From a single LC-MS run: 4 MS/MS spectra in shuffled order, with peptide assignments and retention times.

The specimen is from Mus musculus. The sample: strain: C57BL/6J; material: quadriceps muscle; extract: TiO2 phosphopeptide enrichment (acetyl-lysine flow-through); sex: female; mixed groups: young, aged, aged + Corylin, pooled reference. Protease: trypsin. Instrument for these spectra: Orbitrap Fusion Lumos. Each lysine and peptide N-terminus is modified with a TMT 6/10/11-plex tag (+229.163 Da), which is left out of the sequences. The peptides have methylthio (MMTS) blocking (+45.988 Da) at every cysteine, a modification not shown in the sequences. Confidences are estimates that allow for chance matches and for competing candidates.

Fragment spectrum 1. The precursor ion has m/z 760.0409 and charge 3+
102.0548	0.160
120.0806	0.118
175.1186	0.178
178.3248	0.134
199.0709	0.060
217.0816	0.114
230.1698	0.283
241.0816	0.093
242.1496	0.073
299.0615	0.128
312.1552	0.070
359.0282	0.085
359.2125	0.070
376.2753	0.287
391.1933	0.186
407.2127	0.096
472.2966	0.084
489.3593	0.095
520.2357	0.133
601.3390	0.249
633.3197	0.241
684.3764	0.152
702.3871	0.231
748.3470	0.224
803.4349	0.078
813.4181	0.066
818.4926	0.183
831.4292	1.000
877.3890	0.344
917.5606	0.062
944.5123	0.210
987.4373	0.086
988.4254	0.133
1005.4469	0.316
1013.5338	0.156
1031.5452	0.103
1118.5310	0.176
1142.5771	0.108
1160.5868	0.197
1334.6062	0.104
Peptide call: ELETQ[+0.9840]ISELQEDLESER
Conf.: 0.99
What each peak is: {"imm(E)": 102.0548, "y1": 175.1186, "int SE-H2O": 199.0709, "int SE": 217.0816, "intact tag": 230.1698, "int LQ": 242.1496, "b1": 359.2125, "y3": 391.1933, "b2": 472.2966, "y4": 520.2357, "b3": 601.3390, "y5": 633.3197, "b4-H2O": 684.3764, "b4": 702.3871, "y6": 748.3470, "a5": 803.4349, "b5-H2O": 813.4181, "b5": 831.4292, "y7": 877.3890, "b6": 944.5123, "y8-H2O": 987.4373, "y8-NH3": 988.4254, "y8": 1005.4469, "b7-H2O": 1013.5338, "b7": 1031.5452, "y9": 1118.5310, "b8-H2O": 1142.5771, "b8": 1160.5868, "y11": 1334.6062}
Recorded at 79.7 min

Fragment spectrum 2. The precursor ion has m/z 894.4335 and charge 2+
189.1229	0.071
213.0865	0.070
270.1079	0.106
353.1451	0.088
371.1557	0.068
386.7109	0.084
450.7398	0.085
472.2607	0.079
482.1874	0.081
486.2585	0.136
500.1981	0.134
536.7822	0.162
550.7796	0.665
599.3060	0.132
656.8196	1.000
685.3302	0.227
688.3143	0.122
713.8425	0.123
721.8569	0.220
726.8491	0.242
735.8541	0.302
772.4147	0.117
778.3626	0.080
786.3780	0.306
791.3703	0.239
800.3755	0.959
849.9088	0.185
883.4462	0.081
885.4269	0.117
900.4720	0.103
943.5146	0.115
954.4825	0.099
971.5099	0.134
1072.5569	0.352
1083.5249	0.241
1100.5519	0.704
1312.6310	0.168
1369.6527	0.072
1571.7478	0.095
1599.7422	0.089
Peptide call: QREEQAEPDGTEVA
Conf.: 0.99
What each peak is: {"y2": 189.1229, "int PD": 213.0865, "int PDG": 270.1079, "int PDGT": 371.1557, "int PDGTE": 500.1981, "b7²⁺": 550.7796, "b8²⁺": 599.3060, "b9²⁺": 656.8196, "b10²⁺": 685.3302, "y7": 688.3143, "b11-H2O²⁺": 726.8491, "b11²⁺": 735.8541, "b4": 772.4147, "b12-H2O²⁺": 791.3703, "b12²⁺": 800.3755, "b13²⁺": 849.9088, "b5-NH3": 883.4462, "precursor-H2O²⁺": 885.4269, "b5": 900.4720, "a6": 943.5146, "b6-NH3": 954.4825, "b6": 971.5099, "a7": 1072.5569, "b7-NH3": 1083.5249, "b7": 1100.5519, "b9": 1312.6310, "b10": 1369.6527, "a12": 1571.7478, "b12": 1599.7422}
Recorded at 20.6 min

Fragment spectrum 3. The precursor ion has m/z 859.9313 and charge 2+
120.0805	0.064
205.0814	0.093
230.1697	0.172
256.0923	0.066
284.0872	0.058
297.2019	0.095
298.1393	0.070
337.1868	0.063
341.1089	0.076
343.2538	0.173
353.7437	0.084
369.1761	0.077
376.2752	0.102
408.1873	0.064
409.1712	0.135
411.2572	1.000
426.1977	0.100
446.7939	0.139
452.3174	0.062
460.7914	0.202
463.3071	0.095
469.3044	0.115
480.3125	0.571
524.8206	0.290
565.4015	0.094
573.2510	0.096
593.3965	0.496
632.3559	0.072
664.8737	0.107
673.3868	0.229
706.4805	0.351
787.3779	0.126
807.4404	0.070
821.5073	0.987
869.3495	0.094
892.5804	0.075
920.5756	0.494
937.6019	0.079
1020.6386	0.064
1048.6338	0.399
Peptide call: LHIIDVQLS[+79.9663]DAGE
Conf.: 0.99
What each peak is: {"y2": 205.0814, "intact tag": 230.1697, "b1": 343.2538, "a2": 452.3174, "b6²⁺": 460.7914, "b2": 480.3125, "b7²⁺": 524.8206, "a3": 565.4015, "y6-H3PO4": 573.2510, "b3": 593.3965, "b10-H3PO4²⁺": 673.3868, "b4": 706.4805, "b5": 821.5073, "a6": 892.5804, "b6": 920.5756, "a7": 1020.6386, "b7": 1048.6338}
Recorded at 66.9 min

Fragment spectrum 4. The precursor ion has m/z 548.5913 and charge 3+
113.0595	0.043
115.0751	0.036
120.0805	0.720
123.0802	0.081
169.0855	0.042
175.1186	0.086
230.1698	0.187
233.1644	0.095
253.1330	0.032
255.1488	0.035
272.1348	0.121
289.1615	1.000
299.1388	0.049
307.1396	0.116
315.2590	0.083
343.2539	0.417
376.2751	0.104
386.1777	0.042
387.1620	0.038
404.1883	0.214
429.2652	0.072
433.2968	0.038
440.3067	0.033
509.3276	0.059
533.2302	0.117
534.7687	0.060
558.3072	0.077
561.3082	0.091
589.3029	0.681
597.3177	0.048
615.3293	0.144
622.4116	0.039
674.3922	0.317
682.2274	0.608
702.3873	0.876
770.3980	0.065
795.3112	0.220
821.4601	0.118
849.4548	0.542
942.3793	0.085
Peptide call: LPCIFICEN[+0.9840]NR
Conf.: 0.99
What each peak is: {"imm(F)": 120.0805, "y1": 175.1186, "intact tag": 230.1698, "y2-NH3": 272.1348, "y2": 289.1615, "a1": 315.2590, "b1": 343.2539, "y3-H2O": 386.1777, "y3-NH3": 387.1620, "y3": 404.1883, "b2": 440.3067, "y4": 533.2302, "a3": 561.3082, "b3": 589.3029, "a4": 674.3922, "y5": 682.2274, "b4": 702.3873, "y6": 795.3112, "a5": 821.4601, "b5": 849.4548, "y7": 942.3793}
Recorded at 83.7 min